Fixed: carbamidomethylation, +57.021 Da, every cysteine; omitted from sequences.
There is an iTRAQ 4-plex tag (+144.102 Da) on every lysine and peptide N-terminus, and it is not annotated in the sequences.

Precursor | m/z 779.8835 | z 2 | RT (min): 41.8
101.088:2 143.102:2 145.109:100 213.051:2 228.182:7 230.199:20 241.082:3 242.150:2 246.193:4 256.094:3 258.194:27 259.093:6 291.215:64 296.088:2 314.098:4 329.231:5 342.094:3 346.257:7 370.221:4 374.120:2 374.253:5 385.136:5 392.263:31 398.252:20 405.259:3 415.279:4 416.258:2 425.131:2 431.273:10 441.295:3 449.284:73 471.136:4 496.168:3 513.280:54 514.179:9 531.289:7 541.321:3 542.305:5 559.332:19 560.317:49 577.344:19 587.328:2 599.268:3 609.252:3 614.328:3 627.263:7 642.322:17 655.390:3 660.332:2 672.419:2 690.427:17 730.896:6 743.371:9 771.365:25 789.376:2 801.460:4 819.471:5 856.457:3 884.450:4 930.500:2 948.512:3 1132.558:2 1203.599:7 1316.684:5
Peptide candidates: {"IAS(ph)DEEIQGTK": "99%"}
PTMs: phosphorylation on S3; Molecular formula: C57[13C]6H108N15[15N]2O26P; Calculated monoisotopic mass: 1557.7531 Da; Precursor error: -0.4 ppm; Share of listed intensity explained: 82%; Bond coverage: 9 of 10; Protein: Palladin (PALLD, Q8WX93); Protein positions: 891-901; Neutral mass: 1557.752 Da
Peaks accounted for:
intact tag 145.109
a1 230.199
internal-EE-H2O 241.082
internal-IQ 242.150
b1 258.194
internal-EE 259.093
y1 291.215
b2 329.231
internal-DEE 374.120
y2-H2O 374.253
y2 392.263
b3-H3PO4 398.252
y3-H2O 431.273
y3 449.284
b4-H3PO4 513.280
y4-H2O 559.332
y4-NH3 560.317
y4 577.344
b5-H3PO4 642.322
y5-H2O 672.419
y5 690.427
parent-H3PO4²⁺ 730.896
parent-NH3²⁺ 771.365
y6-H2O 801.460
y6 819.471
b7-H3PO4 884.450
y7-H2O 930.500
y7 948.512
y9-H3PO4 1132.558
y10-H3PO4 1203.599

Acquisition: The sample was prepared from Homo sapiens. IMAC phosphopeptide enrichment, iTRAQ labelling (metastatic 116/117, parent 114/115), SCX fractionation, reversed-phase LC-MS/MS on LTQ Orbitrap Velos with HCD or CID fragmentation. Sample conditions: strain: HCT116; material: cells; extract: IMAC phosphopeptide enrichment; itraq mix: metastatic clone (116, 117) and non-metastatic parent clone (114, 115). The digestion used trypsin. The instrument in this experiment was LTQ Orbitrap Velos.